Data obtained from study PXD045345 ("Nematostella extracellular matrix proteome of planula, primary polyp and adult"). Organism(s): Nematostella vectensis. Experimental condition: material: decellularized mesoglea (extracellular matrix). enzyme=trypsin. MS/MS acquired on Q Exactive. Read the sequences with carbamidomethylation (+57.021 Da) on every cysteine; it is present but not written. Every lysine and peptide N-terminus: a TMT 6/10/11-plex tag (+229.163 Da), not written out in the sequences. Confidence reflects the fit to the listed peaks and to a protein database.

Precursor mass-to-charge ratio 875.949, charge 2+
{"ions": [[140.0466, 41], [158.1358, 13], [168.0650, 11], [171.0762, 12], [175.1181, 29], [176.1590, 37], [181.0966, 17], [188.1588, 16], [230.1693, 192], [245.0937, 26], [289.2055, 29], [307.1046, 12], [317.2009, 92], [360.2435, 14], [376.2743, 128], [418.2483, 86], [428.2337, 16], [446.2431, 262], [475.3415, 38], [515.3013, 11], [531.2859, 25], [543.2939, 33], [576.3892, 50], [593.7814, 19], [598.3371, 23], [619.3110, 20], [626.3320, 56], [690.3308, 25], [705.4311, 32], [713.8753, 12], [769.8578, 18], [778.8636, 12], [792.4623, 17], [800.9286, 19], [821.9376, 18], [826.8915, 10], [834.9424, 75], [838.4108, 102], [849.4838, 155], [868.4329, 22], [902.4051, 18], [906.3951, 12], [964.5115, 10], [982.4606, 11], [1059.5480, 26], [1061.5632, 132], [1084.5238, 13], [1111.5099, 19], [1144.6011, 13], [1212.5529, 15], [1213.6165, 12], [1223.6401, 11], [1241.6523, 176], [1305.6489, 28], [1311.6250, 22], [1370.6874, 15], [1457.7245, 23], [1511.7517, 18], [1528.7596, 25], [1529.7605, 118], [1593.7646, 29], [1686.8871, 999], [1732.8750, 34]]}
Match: SEPM[Oxidation]PDGSETVK (almost certain, 99%)
Chemical formula: C68[13C]8H125N15[15N]2O27S; Theoretical neutral mass: 1749.8861 Da; Intensity explained: 50%; Backbone bonds with an ion: 11 of 11; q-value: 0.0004; Protein match: deoxyhypusine synthase (NEMVEDRAFT_v1g172583, A7SNR4); Position in protein: 20-31; Precursor neutral mass: 1749.883 Da; Residues whose order the peaks leave open: none
Assigned peaks: y1 (376.27), y2 (475.34), y3 (576.39), y4 (705.43), y5 (792.46), y6 (849.48), y7 (964.51), y8 (1061.56), y8(2+) (531.29), y10 (1305.65), b1 (317.20), b2 (446.24), b3 (543.29), b4 (690.33), b6 (902.41), y9-64 (1144.60), y10-64 (1241.65), y11-64 (1370.69), b2-18 (428.23), b4-64 (626.33), b6-64 (838.41), b8-64 (982.46), b9-64 (1111.51), b10-64 (1212.55), b11-64 (1311.63), a1 (289.21), a2 (418.25), a3 (515.30), cleaved tag (230.17)